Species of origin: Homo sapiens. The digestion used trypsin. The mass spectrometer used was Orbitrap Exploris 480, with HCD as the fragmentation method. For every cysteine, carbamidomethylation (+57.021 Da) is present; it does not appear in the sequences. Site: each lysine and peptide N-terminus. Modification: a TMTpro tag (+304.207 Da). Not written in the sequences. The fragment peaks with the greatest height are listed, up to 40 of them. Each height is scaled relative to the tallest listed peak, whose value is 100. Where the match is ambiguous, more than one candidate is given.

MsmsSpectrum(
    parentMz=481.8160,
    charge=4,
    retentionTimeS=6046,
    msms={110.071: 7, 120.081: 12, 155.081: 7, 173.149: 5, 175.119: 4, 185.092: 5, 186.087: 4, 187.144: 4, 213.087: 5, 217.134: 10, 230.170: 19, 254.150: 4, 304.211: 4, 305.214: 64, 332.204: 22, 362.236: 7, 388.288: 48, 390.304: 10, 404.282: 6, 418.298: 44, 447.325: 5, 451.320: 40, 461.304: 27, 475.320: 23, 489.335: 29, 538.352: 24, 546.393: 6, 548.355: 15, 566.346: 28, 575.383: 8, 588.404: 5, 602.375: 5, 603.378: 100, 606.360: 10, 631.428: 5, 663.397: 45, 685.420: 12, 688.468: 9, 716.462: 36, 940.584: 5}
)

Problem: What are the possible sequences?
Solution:
* IANLLKPDK: 99%

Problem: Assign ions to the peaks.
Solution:
451.320 y1
566.346 y2
663.397 y3
332.204 y3++
548.355 y4++
418.298 b1
489.335 b2
603.378 b3
716.462 b4
631.428 b6++
390.304 a1
575.383 a3
688.468 a4
185.092 int(PD-CO)
186.087 int(AN)
213.087 int(PD)
546.393 int(LK)
305.214 cleaved tag